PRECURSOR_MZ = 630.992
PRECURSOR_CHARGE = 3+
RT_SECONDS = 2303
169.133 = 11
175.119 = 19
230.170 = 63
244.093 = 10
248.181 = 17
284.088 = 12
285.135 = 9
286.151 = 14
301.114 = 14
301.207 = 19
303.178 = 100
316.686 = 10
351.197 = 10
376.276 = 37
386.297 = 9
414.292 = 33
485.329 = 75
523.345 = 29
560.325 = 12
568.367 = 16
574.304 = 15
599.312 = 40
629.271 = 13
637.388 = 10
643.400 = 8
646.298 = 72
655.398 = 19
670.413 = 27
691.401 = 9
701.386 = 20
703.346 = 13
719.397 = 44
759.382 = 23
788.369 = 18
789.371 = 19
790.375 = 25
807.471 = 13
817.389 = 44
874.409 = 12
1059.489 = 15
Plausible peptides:
- [TMT6plex]-AIAM[Oxidation]SLGQDIPMDQR	0.99
PTMs: a TMT 6/10/11-plex tag on the N-terminus and oxidation on M4
Chemical formula: C76[13C]4H136N21[15N]O26S2
Theoretical neutral mass: 1889.9542 Da
Matched intensity: 61%
Bond coverage: 10 of 14
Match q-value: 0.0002
Observed mass: 1889.954 Da
Order not shown by the fragments: M4-S5, G7-Q8, P11-D13
Peak labels: 175.12 y1+; 303.18 y2+; 646.30 y5+; 759.38 y6+; 874.41 y7+; 1059.49 y9+; 301.21 b1+; 414.29 b2+; 485.33 b3+; 719.40 b5+; 286.15 y2-NH3+; 629.27 y5-NH3+; 568.37 b4-CH4SO+; 655.40 b5-CH4SO+; 701.39 b5-H2O+; 386.30 a2+; 691.40 a5+; 244.09 QD internal; 301.11 GQD internal; 230.17 tag ion

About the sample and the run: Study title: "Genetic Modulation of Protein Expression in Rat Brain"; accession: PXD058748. This one is from Rattus norvegicus. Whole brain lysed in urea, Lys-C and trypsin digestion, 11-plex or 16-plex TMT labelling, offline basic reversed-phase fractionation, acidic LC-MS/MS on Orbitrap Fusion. Sample details: material: whole brain. Protease used: trypsin. Instrument and fragmentation method: Orbitrap Fusion, HCD.